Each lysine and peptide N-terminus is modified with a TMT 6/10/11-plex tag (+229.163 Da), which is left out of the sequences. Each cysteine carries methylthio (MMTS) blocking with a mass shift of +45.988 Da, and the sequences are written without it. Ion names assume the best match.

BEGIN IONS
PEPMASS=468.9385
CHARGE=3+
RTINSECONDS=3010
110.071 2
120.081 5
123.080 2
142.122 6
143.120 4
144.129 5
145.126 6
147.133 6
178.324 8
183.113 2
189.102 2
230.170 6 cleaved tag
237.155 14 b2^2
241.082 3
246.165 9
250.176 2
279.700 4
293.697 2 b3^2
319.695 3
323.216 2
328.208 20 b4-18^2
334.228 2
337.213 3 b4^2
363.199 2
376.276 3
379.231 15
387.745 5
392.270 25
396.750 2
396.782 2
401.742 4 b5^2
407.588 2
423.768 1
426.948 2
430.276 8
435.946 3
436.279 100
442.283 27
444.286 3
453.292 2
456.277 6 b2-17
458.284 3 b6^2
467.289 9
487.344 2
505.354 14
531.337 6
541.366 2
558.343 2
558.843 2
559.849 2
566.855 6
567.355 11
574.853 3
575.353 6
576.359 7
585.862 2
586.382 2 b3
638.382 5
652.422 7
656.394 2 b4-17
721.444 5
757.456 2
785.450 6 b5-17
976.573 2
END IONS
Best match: SRISEIIDSR (fairly confident)
Matched intensity: 15%; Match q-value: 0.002; Protein: Phosphatidylinositol 3-kinase regulatory subunit alpha (Pik3r1, P26450); Position in protein: 533-542; Species: Mus musculus; Observed mass: 1403.794 Da; Order not shown by the fragments: S1-R2, I7-R10

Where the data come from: Species sampled: Mus musculus. Conditions of this sample: strain: C57BL/6J; material: quadriceps muscle; extract: TiO2 phosphopeptide enrichment (acetyl-lysine flow-through); sex: male; mixed groups: young, aged, aged + Corylin, pooled reference. Proteins were digested with trypsin. For these measurements the instrument was Orbitrap Fusion Lumos.